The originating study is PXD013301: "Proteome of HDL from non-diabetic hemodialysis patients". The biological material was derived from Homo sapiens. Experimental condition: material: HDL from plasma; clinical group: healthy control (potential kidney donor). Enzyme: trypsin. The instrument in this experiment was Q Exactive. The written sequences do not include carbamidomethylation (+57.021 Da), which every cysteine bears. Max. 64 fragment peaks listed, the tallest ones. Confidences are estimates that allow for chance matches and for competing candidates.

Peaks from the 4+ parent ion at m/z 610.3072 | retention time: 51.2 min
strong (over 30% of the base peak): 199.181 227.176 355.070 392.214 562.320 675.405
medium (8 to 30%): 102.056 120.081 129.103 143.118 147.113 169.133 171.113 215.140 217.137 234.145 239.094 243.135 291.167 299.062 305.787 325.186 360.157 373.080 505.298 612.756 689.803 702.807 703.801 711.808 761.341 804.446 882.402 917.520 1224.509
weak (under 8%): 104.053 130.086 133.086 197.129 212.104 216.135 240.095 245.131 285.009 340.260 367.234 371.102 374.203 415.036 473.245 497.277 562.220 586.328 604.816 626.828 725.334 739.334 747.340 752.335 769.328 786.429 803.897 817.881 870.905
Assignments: 147.11 = y(1) +K, 234.15 = y(2) +S, 291.17 = y(3) +G, 392.21 = y(4) +T, 505.30 = y(5) +I, 562.32 = y(6) +G, 675.41 = y(7) +L, 804.45 = y(8) +E, 227.18 = b(2) +IL, 340.26 = b(3) +L, 586.33 = b(5) +MD, 1224.51 = b(10), 129.10 = y(1)-H2O, 130.09 = y(1)-NH3, 216.14 = y(2)-H2O, 374.20 = y(4)-H2O, 786.43 = y(8)-H2O, 199.18 = a(2), 143.12 = internal-LG-CO, 171.11 = internal-LG, 197.13 = internal-IT-H2O, 215.14 = internal-IT, 217.14 = internal-LM-CO, 243.14 = internal-LE, 245.13 = internal-LM, 360.16 = internal-LMD, 473.25 = internal-LLMD, 102.06 = Imm-E, 104.05 = Imm-M
Proposed sequence: ILLMDLNEEDPTVLELGITGSK, carrying a calcium ion in place of two protons (+37.947 Da) at an undetermined site
Est. probability: 90%
Observed mass: 2437.200 Da